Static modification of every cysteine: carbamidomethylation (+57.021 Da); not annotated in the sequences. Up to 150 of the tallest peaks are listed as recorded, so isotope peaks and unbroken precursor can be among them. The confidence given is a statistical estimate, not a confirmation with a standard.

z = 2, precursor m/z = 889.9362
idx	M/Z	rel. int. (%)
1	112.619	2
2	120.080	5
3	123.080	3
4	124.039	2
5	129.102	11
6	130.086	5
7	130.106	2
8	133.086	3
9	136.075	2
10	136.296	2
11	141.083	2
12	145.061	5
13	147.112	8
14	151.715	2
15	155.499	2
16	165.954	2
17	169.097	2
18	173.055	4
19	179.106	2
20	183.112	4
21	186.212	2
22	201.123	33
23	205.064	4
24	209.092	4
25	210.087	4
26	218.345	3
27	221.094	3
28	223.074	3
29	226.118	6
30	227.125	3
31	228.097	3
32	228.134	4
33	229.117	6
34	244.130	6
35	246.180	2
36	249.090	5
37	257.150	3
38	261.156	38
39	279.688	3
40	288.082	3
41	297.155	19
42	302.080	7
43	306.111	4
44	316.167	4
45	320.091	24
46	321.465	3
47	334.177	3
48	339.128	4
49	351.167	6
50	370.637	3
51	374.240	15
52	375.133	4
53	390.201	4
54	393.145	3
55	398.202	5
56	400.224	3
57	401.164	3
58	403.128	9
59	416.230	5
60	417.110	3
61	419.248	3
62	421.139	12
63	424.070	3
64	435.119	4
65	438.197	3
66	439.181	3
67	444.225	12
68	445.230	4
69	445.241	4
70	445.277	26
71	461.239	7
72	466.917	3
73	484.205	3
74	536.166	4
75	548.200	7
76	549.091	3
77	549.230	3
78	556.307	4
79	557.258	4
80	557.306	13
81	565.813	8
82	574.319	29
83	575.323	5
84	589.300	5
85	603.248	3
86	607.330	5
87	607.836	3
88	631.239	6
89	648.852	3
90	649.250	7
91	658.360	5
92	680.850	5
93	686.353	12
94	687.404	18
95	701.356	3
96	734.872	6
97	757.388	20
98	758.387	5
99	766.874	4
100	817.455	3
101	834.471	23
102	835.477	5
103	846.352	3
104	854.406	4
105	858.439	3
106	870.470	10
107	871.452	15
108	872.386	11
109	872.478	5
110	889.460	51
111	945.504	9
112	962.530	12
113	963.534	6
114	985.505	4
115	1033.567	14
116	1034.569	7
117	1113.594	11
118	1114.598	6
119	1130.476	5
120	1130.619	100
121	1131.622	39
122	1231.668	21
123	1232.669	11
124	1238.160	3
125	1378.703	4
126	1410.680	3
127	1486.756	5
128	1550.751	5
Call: DLN[Deamidated]GM[Oxidation]TPAQFLEALNK 98%
PTMs: deamidation on N3 and oxidation on M5
Molecular formula: C77H123N19O27S
Monoisotopic mass: 1777.8557 Da
Error: +1.2 ppm
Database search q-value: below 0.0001
Precursor neutral mass: 1777.858 Da
Fragment annotation: 120.080 [immonium F] | 129.102 [y(1)-H2O] | 130.086 [y(1)-NH3] | 130.106 [y(1)-H2O iso1] | 145.061 [internal N[Deamidated]G-CO] | 147.112 [y(1)] | 169.097 [internal PA] | 173.055 [internal N[Deamidated]G] | 201.123 [a(2)] | 205.064 [internal GM[Oxidation]] | 221.094 [internal M[Oxidation]T-CO] | 228.134 [internal LN] | 229.117 [b(2)] | 244.130 [y(2)-NH3] | 249.090 [internal M[Oxidation]T] | 261.156 [y(2)] | 297.155 [internal PAQ] | 306.111 [internal GM[Oxidation]T] | 320.091 [internal N[Deamidated]GM[Oxidation]] | 374.240 [y(3)] | 390.201 [internal FLE] | 398.202 [internal TPAQ] | 401.164 [b(4)] | 421.139 [internal N[Deamidated]GM[Oxidation]T] | 444.225 [internal PAQF] | 445.230 [internal PAQF iso1] | 445.277 [y(4)] | 461.239 [internal FLEA] | 484.205 [b(5)-CH4SO] | 548.200 [b(5)] | 556.307 [y(5)-H2O] | 557.306 [y(10)-NH3²⁺] | 565.813 [y(10)²⁺] | 574.319 [y(5)] | 575.323 [y(5) iso1] | 607.330 [y(11)-H2O²⁺] | 607.836 [y(11)-H2O²⁺ iso1] | 631.239 [b(6)-H2O] | 649.250 [b(6)] | 680.850 [y(12)-H2O²⁺] | 686.353 [internal PAQFLE] | 687.404 [y(6)] | 766.874 [y(14)-H2O²⁺] | 834.471 [y(7)] | 835.477 [y(7) iso1] | 945.504 [y(8)-NH3] | 962.530 [y(8)] | 963.534 [y(8) iso1] | 1033.567 [y(9)] | 1034.569 [y(9) iso1] | 1113.594 [y(10)-NH3] | 1114.598 [y(10)-NH3 iso1] | 1130.619 [y(10)] | 1131.622 [y(10) iso1] | 1231.668 [y(11)] | 1232.669 [y(11) iso1] | 1378.703 [y(12)] | 1486.756 [y(14)-CH4SO] | 1550.751 [y(14)]

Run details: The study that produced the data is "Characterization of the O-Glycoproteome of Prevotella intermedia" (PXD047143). The sample was sourced from Prevotella intermedia ATCC 25611 = DSM 20706. The sample: strain: ATCC 25611. Protease used: trypsin. Mass spectrometer used: Orbitrap Fusion Lumos.